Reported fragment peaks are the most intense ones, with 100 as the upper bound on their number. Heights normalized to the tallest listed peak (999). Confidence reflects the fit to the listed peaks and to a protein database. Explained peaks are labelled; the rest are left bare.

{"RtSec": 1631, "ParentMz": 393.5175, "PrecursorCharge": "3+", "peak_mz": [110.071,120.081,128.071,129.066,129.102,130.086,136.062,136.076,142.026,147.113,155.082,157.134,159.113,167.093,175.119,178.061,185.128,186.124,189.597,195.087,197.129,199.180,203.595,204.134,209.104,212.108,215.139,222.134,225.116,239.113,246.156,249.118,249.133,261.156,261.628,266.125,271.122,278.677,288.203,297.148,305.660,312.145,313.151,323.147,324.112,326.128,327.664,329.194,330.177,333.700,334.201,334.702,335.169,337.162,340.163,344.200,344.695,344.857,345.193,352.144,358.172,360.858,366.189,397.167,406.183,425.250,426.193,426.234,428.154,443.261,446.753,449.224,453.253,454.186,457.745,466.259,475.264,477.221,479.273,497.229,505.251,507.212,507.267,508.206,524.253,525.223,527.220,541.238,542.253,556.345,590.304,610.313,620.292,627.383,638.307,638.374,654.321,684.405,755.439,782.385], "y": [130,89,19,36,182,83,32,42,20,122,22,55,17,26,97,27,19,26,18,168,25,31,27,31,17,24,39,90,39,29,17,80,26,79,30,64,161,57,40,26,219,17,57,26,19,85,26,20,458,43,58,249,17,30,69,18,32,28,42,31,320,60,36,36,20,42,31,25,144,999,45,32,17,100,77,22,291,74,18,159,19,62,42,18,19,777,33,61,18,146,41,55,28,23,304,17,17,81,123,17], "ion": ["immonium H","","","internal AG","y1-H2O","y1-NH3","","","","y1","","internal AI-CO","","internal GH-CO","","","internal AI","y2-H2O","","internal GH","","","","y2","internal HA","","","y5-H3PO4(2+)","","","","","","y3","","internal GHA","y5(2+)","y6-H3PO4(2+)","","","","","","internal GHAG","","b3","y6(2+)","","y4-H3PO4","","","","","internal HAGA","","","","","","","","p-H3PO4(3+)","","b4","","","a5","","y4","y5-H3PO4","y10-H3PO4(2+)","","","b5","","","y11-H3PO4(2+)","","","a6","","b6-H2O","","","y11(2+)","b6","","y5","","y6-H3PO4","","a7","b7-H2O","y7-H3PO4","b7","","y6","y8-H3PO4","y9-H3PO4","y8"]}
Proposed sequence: MGHAGAIIS[+79.9663]GGK [near certain]
PTMs: phosphorylation on S9
Chemical formula: C46H80N15O17PS
Calculated monoisotopic mass: 1177.5315 Da
Backbone bonds with an ion: 10 of 11
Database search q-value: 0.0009
Protein's organism: Pseudomonas aeruginosa
Neutral mass: 1177.531 Da

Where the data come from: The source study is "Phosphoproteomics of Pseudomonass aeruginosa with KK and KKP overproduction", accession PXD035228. The sample was sourced from Pseudomonas aeruginosa PAO1. Experimental condition: strain: PAO1; genotype: overexpression of pfkA-pfkB-pfpC (KKP) from pHERD20T; treatment: L-arabinose induction; medium: LB with ampicillin. The digesting enzyme was trypsin. The fragmentation method was HCD, and the measurements were made on Q Exactive HF.